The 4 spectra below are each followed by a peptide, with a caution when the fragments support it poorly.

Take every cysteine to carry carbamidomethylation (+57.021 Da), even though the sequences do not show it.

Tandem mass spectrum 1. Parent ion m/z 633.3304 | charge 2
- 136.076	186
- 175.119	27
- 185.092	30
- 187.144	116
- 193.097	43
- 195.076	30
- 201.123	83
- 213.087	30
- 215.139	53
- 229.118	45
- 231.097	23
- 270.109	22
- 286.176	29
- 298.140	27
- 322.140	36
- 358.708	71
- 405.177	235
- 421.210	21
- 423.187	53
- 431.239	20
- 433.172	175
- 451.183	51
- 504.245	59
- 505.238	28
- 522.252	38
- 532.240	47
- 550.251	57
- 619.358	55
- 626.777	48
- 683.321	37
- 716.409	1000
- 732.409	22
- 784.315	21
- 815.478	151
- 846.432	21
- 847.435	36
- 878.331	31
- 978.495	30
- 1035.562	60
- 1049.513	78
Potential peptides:
1. ETGYVPPAYLR, 0.99
Modified residues: none | Molecular formula: C59H88N14O17 | Mass error: +0.8 ppm | Share of listed intensity explained: 64% | Backbone bonds with an ion: 5 of 10 | Protein's organism: Homo sapiens
Explained peaks:
ion	m/z
Imm-Y	136.08
y1	175.12
b2-H2O	213.09
b2	231.10
b3-H2O	270.11
internal TGY	322.14
y6 2+	358.71
internal TGYV	421.21
a4	423.19
b4-H2O	433.17
b4	451.18
b5-H2O	532.24
b5	550.25
y5	619.36
y6	716.41
y7	815.48
y9	1035.56

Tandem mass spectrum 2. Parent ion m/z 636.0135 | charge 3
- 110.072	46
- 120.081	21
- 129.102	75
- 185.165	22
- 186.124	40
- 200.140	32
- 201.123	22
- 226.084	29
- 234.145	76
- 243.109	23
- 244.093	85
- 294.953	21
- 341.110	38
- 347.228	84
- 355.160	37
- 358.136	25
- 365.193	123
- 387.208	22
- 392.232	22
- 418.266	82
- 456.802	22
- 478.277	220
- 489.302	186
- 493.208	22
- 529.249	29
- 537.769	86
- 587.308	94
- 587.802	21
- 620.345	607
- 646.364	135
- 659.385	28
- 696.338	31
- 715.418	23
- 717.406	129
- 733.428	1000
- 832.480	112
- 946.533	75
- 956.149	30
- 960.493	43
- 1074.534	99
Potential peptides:
1. NLHLPAADQNVIMAALSK, 0.99
Modified residues: none | Molecular formula: C83H140N24O25S | Mass error: +2.3 ppm | Share of listed intensity explained: 88% | Backbone bonds with an ion: 12 of 17 | Protein's organism: Homo sapiens
Explained peaks:
ion	m/z
Imm-H	110.07
y1-H2O	129.10
a2	200.14
y4-NH3 2+	201.12
y2	234.15
internal QN	243.11
internal DQ	244.09
y3	347.23
internal PAAD	355.16
internal DQN	358.14
b3	365.19
internal IMAA	387.21
y4	418.27
b4	478.28
y5	489.30
b10-NH3 2+	529.25
b10 2+	537.77
b11 2+	587.31
y6	620.35
b6	646.36
y7-H2O	715.42
b7	717.41
y7	733.43
y9	946.53
b9	960.49
b10	1074.53

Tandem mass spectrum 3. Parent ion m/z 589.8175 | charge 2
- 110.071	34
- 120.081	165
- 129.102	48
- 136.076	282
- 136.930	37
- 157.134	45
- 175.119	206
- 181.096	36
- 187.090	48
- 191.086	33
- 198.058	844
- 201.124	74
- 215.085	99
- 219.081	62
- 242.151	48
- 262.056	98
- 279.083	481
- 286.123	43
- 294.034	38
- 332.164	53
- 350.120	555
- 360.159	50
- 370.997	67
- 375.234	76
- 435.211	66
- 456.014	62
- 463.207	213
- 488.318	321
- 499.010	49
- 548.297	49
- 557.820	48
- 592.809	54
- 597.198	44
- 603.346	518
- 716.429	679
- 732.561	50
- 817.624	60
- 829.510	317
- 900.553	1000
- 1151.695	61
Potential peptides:
1. MM(ox)ALIDITVR, 0.75
2. M(ox)MALIDITVR, 0.25
Positional isomers that this scan does not fully resolve.
Protein's organism: Homo sapiens
Explained peaks for the first candidate:
ion	m/z
y1	175.12
internal M(ox)A-CO	191.09
internal TV	201.12
b2-CH4SO	215.09
internal M(ox)A	219.08
b2	279.08
b3-CH4SO	286.12
internal M(ox)AL	332.16
b3	350.12
y3	375.23
a4	435.21
b4	463.21
y4	488.32
precursor-CH4SO 2+	557.82
y5	603.35
y6	716.43
y7	829.51
y8	900.55

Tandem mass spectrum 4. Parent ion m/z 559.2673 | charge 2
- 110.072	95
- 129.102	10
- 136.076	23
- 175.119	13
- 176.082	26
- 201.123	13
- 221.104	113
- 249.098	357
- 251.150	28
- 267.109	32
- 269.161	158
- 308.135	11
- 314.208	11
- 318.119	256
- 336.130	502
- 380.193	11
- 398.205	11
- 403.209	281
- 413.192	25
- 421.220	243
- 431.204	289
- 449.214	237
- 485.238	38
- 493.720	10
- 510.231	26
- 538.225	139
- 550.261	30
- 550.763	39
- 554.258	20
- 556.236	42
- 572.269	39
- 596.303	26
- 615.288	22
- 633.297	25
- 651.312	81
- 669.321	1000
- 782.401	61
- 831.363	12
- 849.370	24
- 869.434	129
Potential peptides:
1. (pyro)-QHSLPSSEHL, 0.99
Modified residues: cyclisation to pyroglutamate on the N-terminus | Molecular formula: C48H72N14O17 | Mass error: +0.1 ppm | Share of listed intensity explained: 89% | Backbone bonds with an ion: 8 of 9 | Protein's organism: Homo sapiens
Explained peaks:
ion	m/z
Imm-H	110.07
internal SL	201.12
a2	221.10
b2	249.10
y2-H2O	251.15
internal EH	267.11
y2	269.16
a3	308.14
b3-H2O	318.12
b3	336.13
y3-H2O	380.19
y3	398.21
a4	421.22
b4-H2O	431.20
b4	449.21
y4	485.24
b9 2+	493.72
internal PSSEH	538.23
precursor-H2O 2+	550.26
precursor-H2O 2+ isotope	550.76
y5-H2O	554.26
y5	572.27
b6-H2O	615.29
b6	633.30
y6-H2O	651.31
y6	669.32
y7	782.40
b8-H2O	831.36
b8	849.37
y8	869.43

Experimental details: The biological source of the sample is Homo sapiens. Fragmentation mode: HCD.